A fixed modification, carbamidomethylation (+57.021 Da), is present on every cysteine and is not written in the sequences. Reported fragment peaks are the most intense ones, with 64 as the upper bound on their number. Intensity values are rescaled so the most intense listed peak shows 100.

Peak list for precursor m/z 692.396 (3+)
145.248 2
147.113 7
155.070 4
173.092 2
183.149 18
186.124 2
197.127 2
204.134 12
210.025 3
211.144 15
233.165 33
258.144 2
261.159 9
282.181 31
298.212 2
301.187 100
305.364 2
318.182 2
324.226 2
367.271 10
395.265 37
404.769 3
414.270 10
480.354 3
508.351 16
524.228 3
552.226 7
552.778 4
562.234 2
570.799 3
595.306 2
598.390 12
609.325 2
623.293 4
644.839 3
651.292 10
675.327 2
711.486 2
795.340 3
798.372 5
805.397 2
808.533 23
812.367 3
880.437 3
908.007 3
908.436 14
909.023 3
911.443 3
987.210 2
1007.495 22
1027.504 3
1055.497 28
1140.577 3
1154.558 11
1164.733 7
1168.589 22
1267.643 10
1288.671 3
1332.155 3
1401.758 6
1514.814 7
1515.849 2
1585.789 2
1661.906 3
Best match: IFGPEMHVSGIVPLALIPGK
Match confidence: almost certain
Modified residues: none; Share of listed intensity explained: 73%; Backbone bonds with an ion: 14 of 19; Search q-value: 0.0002; Order not fixed by the main ion series: I1-F2, P4-M6, S9-G10, A15-L16
Marked peaks: 147.113 is y1, 204.134 is y2, 301.187 is y3, 414.270 is y4, 598.390 is y6, 711.486 is y7, 808.533 is y8, 404.769 is y8++, 1164.733 is y12, 908.007 is y18++, 261.159 is b2, 318.182 is b3, 675.327 is b6, 812.367 is b7, 911.443 is b8, 1055.497 is b10, 1168.589 is b11, 1267.643 is b12, 1661.906 is b16, 186.124 is y2-H2O, 233.165 is a2, 1027.504 is a10, 183.149 is int PL-CO, 197.127 is int VP, 211.144 is int PL, 258.144 is int SGI, 282.181 is int PLA, 298.212 is int LAL, 324.226 is int LIP, 395.265 is int PLAL, 508.351 is int PLALI

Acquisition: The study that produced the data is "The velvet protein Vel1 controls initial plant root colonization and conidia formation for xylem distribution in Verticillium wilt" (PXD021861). Species: Verticillium dahliae JR2. The sample: strain: JR2; material: mycelium; medium: potato dextrose medium; time: 72 h growth; extract: GFP-Trap affinity pull-down. Protease used: trypsin. Which instrument? Q Exactive HF. Multiply charged fragments may be listed at their singly charged m/z, since the data were charge-deconvoluted.